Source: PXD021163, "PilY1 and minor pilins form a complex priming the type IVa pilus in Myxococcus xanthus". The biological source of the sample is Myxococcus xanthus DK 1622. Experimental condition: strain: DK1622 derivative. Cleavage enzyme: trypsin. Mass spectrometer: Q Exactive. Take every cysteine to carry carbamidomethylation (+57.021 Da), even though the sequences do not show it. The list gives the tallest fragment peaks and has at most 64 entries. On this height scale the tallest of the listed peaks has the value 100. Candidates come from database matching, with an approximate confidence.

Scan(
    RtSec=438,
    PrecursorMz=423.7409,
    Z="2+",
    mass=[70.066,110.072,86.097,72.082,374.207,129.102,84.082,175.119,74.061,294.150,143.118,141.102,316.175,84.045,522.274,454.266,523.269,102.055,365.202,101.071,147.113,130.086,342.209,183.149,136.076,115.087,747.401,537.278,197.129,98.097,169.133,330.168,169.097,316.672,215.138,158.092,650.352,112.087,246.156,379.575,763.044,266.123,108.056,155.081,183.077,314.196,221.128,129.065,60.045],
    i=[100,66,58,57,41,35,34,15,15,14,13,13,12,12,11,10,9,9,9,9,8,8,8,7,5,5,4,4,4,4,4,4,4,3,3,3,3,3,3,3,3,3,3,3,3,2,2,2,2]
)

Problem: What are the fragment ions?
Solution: imm P (70.066), imm V (72.082), imm K-NH3 (84.082), imm L/I (86.097), y1-H2O (129.102), y1-NH3 (130.086), y1 (147.113), a2 (169.133), b2 (197.129), y2 (294.150), y5-H2O 2+ (316.672), y6-CH4SO 2+ (342.209), y6-H2O 2+ (365.202), y6 2+ (374.207), int(PLKD) (454.266), y4 (537.278), y5 (650.352), y6 (747.401)

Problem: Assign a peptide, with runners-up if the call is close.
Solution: VPLKDM[+15.9949]K - 0.99